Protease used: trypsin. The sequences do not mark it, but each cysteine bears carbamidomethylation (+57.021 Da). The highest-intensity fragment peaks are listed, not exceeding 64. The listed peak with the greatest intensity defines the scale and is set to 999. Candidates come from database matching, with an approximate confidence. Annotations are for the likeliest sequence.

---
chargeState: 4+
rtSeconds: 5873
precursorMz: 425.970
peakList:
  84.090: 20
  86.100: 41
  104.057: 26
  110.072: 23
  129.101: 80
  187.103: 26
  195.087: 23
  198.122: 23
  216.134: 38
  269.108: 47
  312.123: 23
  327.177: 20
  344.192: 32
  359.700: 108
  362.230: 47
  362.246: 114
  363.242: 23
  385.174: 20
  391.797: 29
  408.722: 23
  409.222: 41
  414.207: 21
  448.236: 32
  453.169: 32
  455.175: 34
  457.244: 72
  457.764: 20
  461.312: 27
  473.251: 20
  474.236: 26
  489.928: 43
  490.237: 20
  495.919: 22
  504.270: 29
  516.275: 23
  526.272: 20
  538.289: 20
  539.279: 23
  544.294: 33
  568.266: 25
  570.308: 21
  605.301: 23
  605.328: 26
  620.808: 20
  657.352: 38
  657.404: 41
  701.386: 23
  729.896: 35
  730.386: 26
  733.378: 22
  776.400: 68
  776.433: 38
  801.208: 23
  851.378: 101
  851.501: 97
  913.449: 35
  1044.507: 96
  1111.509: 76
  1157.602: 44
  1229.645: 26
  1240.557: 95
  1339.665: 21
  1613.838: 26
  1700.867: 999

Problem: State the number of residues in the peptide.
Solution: Residues: 15.

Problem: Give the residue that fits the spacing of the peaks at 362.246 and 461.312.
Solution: With a residue mass of 99.068, valine (V) matches the gap of 99.066.

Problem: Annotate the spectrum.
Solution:
* 362.246 = y3
* 461.312 = y4
* 776.400 = y7
* 457.244 = y8²⁺
* 1044.507 = y9
* 1157.602 = y10
* 495.919 = y13³⁺
* 1613.838 = y14
* 216.134 = b2
* 344.192 = b3
* 657.352 = b6
* 1111.509 = b10
* 1240.557 = b11
* 129.101 = y1-H2O
* 448.236 = y8-H2O²⁺
* 570.308 = y10-H2O²⁺
* 1339.665 = y12-H2O
* 198.122 = b2-H2O
* 526.272 = b5-H2O
* 490.237 = b9-NH3²⁺
* 1700.867 = parent
* 453.169 = HADE internal
* 110.072 = imm(H)

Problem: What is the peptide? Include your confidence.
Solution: SKQEALMHADEVSKK (0.99)